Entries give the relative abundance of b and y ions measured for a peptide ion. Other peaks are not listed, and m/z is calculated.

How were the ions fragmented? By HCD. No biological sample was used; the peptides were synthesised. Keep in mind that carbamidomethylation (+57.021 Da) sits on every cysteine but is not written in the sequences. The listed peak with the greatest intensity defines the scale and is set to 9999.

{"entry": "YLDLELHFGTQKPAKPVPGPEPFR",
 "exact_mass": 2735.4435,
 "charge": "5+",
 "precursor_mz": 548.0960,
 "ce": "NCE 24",
 "peaks": [[175.119, 1020, "y1"], [210.124, 1449, "y3 2+"], [277.155, 9047, "b2"], [322.187, 473, "y2"], [323.171, 5175, "y5 2+"], [392.182, 1640, "b3"], [400.208, 9999, "y7 2+"], [419.240, 8817, "y3"], [431.243, 1748, "y12 3+"], [498.269, 1343, "y9 2+"], [505.266, 622, "b4"], [562.317, 646, "y10 2+"], [569.318, 705, "y16 3+"], [645.336, 3662, "y5"], [646.362, 7021, "y12 2+"], [646.688, 1321, "b17 3+"], [664.027, 1904, "y18 3+"], [698.046, 1391, "b19 3+"], [701.721, 1554, "y19 3+"], [702.357, 3247, "y6"], [744.736, 1180, "y20 3+"], [773.411, 1311, "b21 3+"], [799.410, 2024, "y7"]]}

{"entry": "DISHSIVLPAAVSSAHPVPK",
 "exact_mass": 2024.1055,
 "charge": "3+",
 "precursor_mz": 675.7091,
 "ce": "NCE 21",
 "peaks": [[229.118, 707, "b2"], [244.166, 6591, "y2"], [411.727, 2020, "y8 2+"], [433.243, 669, "b8 2+"], [440.287, 4106, "y4"], [453.209, 1888, "b4"], [461.261, 3327, "y9 2+"], [481.769, 2580, "b9 2+"], [496.780, 1760, "y10 2+"], [517.287, 4514, "b10 2+"], [540.241, 1651, "b5"], [552.806, 8481, "b11 2+"], [577.346, 2968, "y5"], [580.825, 8539, "y12 2+"], [602.340, 3996, "b12 2+"], [637.367, 3747, "y13 2+"], [645.856, 2153, "b13 2+"], [648.383, 2223, "y6"], [653.325, 2019, "b6"], [686.901, 2240, "y14 2+"], [735.415, 3420, "y7"], [743.443, 1950, "y15 2+"], [752.394, 3747, "b7"], [786.959, 4311, "y16 2+"], [793.420, 4460, "b16 2+"], [822.447, 9999, "y8"], [855.489, 1080, "y17 2+"], [865.478, 7441, "b8"], [891.481, 8481, "b18 2+"], [899.005, 1648, "y18 2+"], [921.515, 2776, "y9"], [992.552, 1637, "y10"], [1033.568, 998, "b10"], [1063.589, 880, "y11"], [1104.605, 3884, "b11"], [1160.642, 1274, "y12"]]}

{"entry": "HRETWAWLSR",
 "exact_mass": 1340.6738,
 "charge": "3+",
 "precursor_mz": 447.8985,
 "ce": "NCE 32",
 "peaks": [[147.587, 210, "b2 2+"], [175.119, 3320, "y1"], [188.121, 103, "y3 2+"], [212.109, 775, "b3 2+"], [262.151, 3435, "y2"], [262.632, 1326, "b4 2+"], [281.161, 313, "y4 2+"], [294.167, 696, "b2"], [355.672, 2824, "b5 2+"], [375.235, 8905, "y3"], [391.191, 1238, "b6 2+"], [423.210, 497, "b3"], [484.230, 503, "b7 2+"], [524.258, 2467, "b4"], [561.314, 9999, "y4"], [602.815, 763, "y9 2+"], [632.352, 5805, "y5"], [710.337, 2048, "b5"], [781.374, 3310, "b6"], [818.431, 358, "y6"], [919.478, 115, "y7"], [967.453, 429, "b7"]]}

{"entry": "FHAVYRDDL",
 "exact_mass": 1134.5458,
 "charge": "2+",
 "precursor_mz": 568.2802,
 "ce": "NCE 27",
 "peaks": [[132.102, 157, "y1"], [285.135, 6640, "b2"], [356.172, 1711, "b3"], [455.240, 301, "b4"], [494.746, 4882, "y8 2+"], [502.733, 672, "b8 2+"], [518.257, 196, "y4"], [681.320, 1393, "y5"], [780.389, 2086, "y6"], [851.426, 9999, "y7"]]}

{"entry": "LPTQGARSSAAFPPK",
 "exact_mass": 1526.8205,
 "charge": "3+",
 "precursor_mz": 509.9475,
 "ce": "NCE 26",
 "peaks": [[147.113, 1380, "y1"], [171.113, 199, "y3 2+"], [211.144, 1086, "b2"], [244.166, 881, "y2"], [312.192, 151, "b3"], [341.218, 2731, "y3"], [440.250, 579, "b4"], [520.778, 575, "b11 2+"], [544.796, 1819, "y11 2+"], [594.312, 1002, "b12 2+"], [608.825, 2582, "y12 2+"], [630.361, 504, "y6"], [642.838, 877, "b13 2+"], [659.349, 7985, "y13 2+"], [707.875, 9999, "y14 2+"], [1040.548, 198, "b11"]]}

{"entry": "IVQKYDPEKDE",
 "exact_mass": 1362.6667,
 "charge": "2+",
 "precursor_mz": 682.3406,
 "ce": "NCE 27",
 "peaks": [[148.060, 190, "y1"], [213.160, 3034, "b2"], [263.087, 1093, "y2"], [341.218, 2119, "b3"], [391.182, 2268, "y3"], [422.732, 30, "b7 2+"], [469.313, 680, "b4"], [487.253, 62, "b8 2+"], [512.235, 231, "y8 2+"], [520.225, 265, "y4"], [551.301, 604, "b9 2+"], [576.264, 3039, "y9 2+"], [608.814, 4692, "b10 2+"], [617.278, 9999, "y5"], [625.799, 2489, "y10 2+"], [632.377, 1074, "b5"], [732.305, 1285, "y6"], [747.404, 7201, "b6"], [844.456, 106, "b7"], [895.368, 2110, "y7"], [973.499, 1940, "b8"], [1023.463, 1764, "y8"], [1101.594, 443, "b9"], [1151.521, 1888, "y9"], [1216.621, 59, "b10"], [1250.590, 232, "y10"]]}

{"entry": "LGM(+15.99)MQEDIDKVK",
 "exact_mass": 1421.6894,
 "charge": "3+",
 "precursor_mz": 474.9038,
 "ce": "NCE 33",
 "peaks": [[147.113, 5082, "y1"], [171.113, 2959, "b2"], [187.642, 457, "y3 2+"], [245.155, 181, "y4 2+"], [246.181, 4279, "y2"], [301.697, 1615, "y5 2+"], [318.148, 7323, "b3"], [359.211, 742, "y6 2+"], [374.276, 5410, "y3"], [449.189, 2037, "b4"], [487.761, 808, "y8 2+"], [489.303, 9999, "y4"], [553.282, 4567, "y9 2+"], [577.247, 1847, "b5"], [602.387, 5478, "y5"], [626.799, 1527, "y10 2+"], [655.310, 4592, "y11 2+"], [706.290, 220, "b6"], [717.414, 6508, "y6"], [821.317, 1389, "b7"], [846.457, 7070, "y7"], [974.515, 3071, "y8"], [1105.556, 3757, "y9"]]}

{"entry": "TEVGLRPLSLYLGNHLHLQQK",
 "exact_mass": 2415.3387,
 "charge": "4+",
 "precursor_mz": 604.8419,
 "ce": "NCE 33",
 "peaks": [[147.113, 2416, "y1"], [231.098, 7304, "b2"], [275.171, 891, "y2"], [403.230, 640, "y3"], [452.262, 615, "y7 2+"], [516.314, 1593, "y4"], [537.794, 1285, "y9 2+"], [594.336, 1793, "y10 2+"], [615.348, 366, "b11 2+"], [653.373, 1867, "y5"], [671.890, 401, "b12 2+"], [675.867, 963, "y11 2+"], [696.401, 5117, "y18 3+"], [729.423, 9999, "y19 3+"], [732.410, 500, "y12 2+"], [757.418, 359, "b20 3+"], [766.457, 1546, "y6"], [772.438, 1087, "y20 3+"], [775.926, 658, "y13 2+"], [880.994, 334, "y15 2+"], [903.516, 515, "y7"], [953.541, 334, "b9"], [1074.580, 874, "y9"], [1187.664, 526, "y10"]]}

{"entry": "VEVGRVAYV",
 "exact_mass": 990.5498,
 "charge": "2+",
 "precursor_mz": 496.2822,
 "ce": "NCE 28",
 "peaks": [[118.086, 782, "y1"], [229.118, 4497, "b2"], [281.150, 1205, "y2"], [320.692, 94, "b6 2+"], [328.187, 149, "b3"], [352.187, 25, "y3"], [356.211, 338, "b7 2+"], [382.227, 215, "y7 2+"], [437.743, 153, "b8 2+"], [446.748, 43, "y8 2+"], [541.309, 255, "b5"], [607.356, 98, "y5"], [640.378, 294, "b6"], [664.378, 3025, "y6"], [711.415, 2656, "b7"], [763.446, 9999, "y7"], [874.478, 1985, "b8"], [892.489, 2820, "y8"]]}

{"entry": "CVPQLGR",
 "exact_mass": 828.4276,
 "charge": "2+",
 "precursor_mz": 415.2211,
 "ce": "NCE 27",
 "peaks": [[175.119, 150, "y1"], [237.145, 14, "y4 2+"], [260.106, 1103, "b2"], [285.672, 2484, "y5 2+"], [335.206, 19, "y6 2+"], [345.224, 315, "y3"], [473.283, 383, "y4"], [570.336, 9999, "y5"], [669.404, 44, "y6"]]}